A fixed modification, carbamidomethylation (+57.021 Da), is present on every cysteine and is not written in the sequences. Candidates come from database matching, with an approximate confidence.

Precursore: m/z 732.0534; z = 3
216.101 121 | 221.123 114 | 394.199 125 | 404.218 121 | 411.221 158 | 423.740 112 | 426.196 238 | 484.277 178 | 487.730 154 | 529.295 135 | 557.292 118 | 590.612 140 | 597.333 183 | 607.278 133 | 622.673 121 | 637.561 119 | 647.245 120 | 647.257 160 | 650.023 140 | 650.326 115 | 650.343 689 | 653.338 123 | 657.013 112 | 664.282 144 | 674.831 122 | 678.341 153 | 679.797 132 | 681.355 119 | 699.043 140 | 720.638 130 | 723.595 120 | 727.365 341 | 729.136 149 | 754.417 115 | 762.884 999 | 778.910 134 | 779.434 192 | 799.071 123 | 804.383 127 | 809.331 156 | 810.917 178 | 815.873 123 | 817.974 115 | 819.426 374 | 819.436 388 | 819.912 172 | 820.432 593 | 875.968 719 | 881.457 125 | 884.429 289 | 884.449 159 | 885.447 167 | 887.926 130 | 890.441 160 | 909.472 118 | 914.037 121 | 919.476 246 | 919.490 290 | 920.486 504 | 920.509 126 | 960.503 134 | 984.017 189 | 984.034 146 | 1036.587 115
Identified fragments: 884.449 [y7], 727.365 [y12++], 762.884 [y13++], 819.426 [y14++], 875.968 [y15++], 919.490 [y16++], 557.292 [b5], 681.355 [y5-NH3], 810.917 [y14-NH3++], 426.196 [b4-H2O], 529.295 [a5], 885.447 [y7 iso1]
Proposed sequence: VEQSIIANNVEIADHCIIR, probability 0.90
PTMs: only the fixed ones | Formula: C93H156N28O31S | Calculated monoisotopic mass: 2193.1212 Da | Precursor mass error: +7.8 ppm | Intensity explained: 30% | Cleavages seen: 6 of 18 | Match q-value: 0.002 | Taxon: Candidatus Lokiarchaeum | Measured neutral mass: 2193.138 Da | Order not shown by the fragments: V1-Q3, N8-I12, A13-R19

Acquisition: Origin (species): Candidatus Lokiarchaeum ossiferum. The sample: material: formaldehyde-crosslinked cell lysate; treatment: anti-Lokiactin antibody pull-down; extract: immunoprecipitation, on-bead digest. The protease here was trypsin. Instrument of acquisition: timsTOF HT.